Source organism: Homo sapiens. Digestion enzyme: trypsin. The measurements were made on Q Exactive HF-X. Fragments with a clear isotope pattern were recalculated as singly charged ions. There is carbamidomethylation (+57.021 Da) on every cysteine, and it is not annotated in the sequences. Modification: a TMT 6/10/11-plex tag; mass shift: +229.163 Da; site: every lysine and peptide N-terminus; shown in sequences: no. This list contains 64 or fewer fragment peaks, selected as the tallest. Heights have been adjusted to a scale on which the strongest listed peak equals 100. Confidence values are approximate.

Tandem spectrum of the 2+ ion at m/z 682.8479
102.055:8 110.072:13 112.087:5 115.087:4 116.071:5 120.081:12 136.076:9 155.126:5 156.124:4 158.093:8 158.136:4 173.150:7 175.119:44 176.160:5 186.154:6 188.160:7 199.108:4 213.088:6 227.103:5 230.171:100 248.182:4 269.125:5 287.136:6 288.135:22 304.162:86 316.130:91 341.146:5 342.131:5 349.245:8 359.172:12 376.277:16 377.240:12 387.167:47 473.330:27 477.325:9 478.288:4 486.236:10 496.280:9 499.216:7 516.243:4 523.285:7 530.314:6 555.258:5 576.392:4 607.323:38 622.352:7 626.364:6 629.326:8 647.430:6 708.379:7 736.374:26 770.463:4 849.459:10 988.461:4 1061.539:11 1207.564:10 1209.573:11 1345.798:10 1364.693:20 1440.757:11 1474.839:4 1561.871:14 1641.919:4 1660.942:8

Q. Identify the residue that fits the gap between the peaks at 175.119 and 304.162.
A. Spacing 129.043 -> glutamate (E), residue mass 129.043.

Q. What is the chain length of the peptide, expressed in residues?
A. Residue count: 9.

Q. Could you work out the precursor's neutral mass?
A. First m/z − 1.00728, then × 2: 1363.681 Da.

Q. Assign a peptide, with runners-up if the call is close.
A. FTEELPDER
Match confidence: 0.99

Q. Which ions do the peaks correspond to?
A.
102.055 E immonium
112.087 R-NH3 immonium
120.081 F immonium
158.093 y1-NH3
175.119 y1
230.171 tag ion
287.136 y2-NH3
304.162 y2
342.131 PDE internal
349.245 a1
377.240 b1
478.288 b2
499.216 y4-NH3
516.243 y4
629.326 y5
708.379 a4
736.374 b4
849.459 b5
988.461 y8
1061.539 b7
1364.693 parent

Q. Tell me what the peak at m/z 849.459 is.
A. The m/z 849.459 peak is b5, meaning the first 5 residues (FTEEL), charge 1+.